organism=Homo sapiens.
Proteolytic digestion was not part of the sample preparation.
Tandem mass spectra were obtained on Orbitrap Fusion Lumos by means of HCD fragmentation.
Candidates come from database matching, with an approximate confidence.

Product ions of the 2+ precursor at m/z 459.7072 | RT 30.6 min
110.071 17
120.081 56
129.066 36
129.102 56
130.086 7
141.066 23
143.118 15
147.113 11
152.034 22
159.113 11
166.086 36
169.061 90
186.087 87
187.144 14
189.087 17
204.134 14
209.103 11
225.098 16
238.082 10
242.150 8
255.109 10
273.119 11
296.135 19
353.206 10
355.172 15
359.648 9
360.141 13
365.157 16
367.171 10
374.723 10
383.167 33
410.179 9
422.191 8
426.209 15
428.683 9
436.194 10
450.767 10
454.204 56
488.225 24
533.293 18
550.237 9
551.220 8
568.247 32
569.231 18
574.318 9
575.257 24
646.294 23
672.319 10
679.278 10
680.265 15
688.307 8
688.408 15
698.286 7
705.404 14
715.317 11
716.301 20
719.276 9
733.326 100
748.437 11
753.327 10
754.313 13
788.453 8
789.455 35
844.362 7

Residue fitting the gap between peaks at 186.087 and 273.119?
Difference 87.032, in line with serine (S) (residue mass 87.032).

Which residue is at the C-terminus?
Residue: phenylalanine (F).

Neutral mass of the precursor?
The expression (m/z − 1.00728) × 2 evaluates to 917.400 Da.

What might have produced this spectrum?
GQSASHANF
Match probability: 99%

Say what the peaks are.
| m/z | ion |
|---|---|
| 110.071 | immonium H |
| 120.081 | immonium F |
| 166.086 | y1 |
| 169.061 | b2-NH3 |
| 186.087 | b2 |
| 209.103 | internal HA |
| 225.098 | internal SH |
| 255.109 | b3-H2O |
| 273.119 | b3 |
| 296.135 | internal ASH |
| 367.171 | internal ASHA |
| 383.167 | internal SASH |
| 410.179 | internal SHAN |
| 422.191 | y8-H2O^2 |
| 488.225 | y4 |
| 550.237 | b6-H2O |
| 551.220 | b6-NH3 |
| 568.247 | b6 |
| 575.257 | y5 |
| 646.294 | y6 |
| 715.317 | y7-H2O |
| 716.301 | y7-NH3 |
| 733.326 | y7 |
| 753.327 | b8 |
| 844.362 | y8-NH3 |

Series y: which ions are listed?
y1, y4, y5, y6 and y7.

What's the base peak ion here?
The peak at m/z 733.326 is assigned to y7, which represents the last 7 residues (SASHANF), charge 1+.

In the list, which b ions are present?
b2, b3, b6 and b8.